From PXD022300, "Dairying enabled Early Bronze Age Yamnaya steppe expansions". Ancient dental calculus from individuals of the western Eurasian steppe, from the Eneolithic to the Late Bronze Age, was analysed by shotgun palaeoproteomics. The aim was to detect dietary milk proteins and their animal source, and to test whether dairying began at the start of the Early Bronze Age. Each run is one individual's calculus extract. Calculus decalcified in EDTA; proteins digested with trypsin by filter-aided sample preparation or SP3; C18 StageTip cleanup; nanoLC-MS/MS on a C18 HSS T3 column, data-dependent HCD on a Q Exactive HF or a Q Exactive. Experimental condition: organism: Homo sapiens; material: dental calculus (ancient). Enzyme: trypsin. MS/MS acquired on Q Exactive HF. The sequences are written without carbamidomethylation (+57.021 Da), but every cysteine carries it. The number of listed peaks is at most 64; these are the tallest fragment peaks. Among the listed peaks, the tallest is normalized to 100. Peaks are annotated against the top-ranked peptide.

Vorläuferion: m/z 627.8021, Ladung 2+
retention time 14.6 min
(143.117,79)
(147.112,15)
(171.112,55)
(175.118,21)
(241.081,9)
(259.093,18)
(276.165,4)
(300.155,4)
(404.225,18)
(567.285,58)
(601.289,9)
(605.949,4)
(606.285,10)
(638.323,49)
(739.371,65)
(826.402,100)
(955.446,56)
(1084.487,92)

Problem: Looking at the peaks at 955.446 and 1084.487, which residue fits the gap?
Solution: Peak-to-peak difference 129.041; matches glutamate (E), residue mass 129.043.

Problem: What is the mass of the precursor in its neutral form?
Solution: It comes to 1253.590 Da, via (m/z − 1.00728) × 2.

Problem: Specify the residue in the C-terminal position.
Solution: Arginine, i.e. R.

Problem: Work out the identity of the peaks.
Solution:
175.118	y1+ +R
276.165	y2+ +T
404.225	y3+ +Q
567.285	y4+ +Y
638.323	y5+ +A
739.371	y6+ +T
826.402	y7+ +S
955.446	y8+ +E
1084.487	y9+ +E
171.112	b2+ +AV
300.155	b3+ +E
143.117	a2+
241.081	int. EE-H2O
259.093	int. EE

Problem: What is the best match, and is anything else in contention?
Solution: AVEESTAYQTR
Reliability: 99%

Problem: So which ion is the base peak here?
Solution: Ion: y7+. m/z: 826.402. Corresponds to the last 7 residues (STAYQTR), charge 1+.

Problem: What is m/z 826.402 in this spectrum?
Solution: The ion y7+ gives the peak at m/z 826.402; it corresponds to the last 7 residues (STAYQTR), charge 1+.

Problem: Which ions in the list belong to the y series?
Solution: y1, y2, y3, y4, y5, y6, y7, y8 and y9.